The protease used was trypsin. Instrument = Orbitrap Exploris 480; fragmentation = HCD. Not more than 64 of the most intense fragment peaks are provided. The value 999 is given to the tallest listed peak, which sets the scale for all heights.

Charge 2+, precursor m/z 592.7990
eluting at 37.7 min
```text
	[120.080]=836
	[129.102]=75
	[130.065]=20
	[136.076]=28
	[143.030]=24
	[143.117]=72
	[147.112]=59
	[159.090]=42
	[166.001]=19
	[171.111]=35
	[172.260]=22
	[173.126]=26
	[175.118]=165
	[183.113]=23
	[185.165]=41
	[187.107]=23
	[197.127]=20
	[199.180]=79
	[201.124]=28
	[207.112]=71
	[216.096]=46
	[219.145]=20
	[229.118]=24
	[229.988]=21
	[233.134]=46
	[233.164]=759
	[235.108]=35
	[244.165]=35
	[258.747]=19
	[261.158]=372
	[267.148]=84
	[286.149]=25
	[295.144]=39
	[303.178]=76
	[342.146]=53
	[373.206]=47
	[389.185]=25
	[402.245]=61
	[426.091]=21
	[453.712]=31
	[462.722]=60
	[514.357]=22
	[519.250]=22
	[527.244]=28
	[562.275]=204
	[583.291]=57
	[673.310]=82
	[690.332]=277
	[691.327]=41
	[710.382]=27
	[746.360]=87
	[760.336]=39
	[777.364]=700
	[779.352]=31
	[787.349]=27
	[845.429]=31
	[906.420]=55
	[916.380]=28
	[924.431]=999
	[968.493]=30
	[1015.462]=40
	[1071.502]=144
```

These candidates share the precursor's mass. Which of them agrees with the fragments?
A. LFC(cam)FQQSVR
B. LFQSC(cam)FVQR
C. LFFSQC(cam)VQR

(C)
Matched b and y fragment ions: 5 for A, 7 for B and 11 for C.

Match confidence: 0.99
Identified fragments:
- y_1, 175.118
- y_2, 303.178
- y_3, 402.245
- y_4, 562.275
- y_5, 690.332
- y_6, 777.364
- y_6^2, 389.185
- y_7, 924.431
- y_7^2, 462.722
- y_8, 1071.502
- b_2, 261.158
- y_2-NH3, 286.149
- y_5-NH3, 673.310
- y_6-NH3, 760.336
- y_7-H2O, 906.420
- y_7-H2O^2, 453.712
- y_8-H2O^2, 527.244
- a_2, 233.164
- int. FS-CO, 207.112
- int. SQ, 216.096
- int. FS, 235.108
- int. FF-CO, 267.148
- int. FF, 295.144
- immonium F, 120.080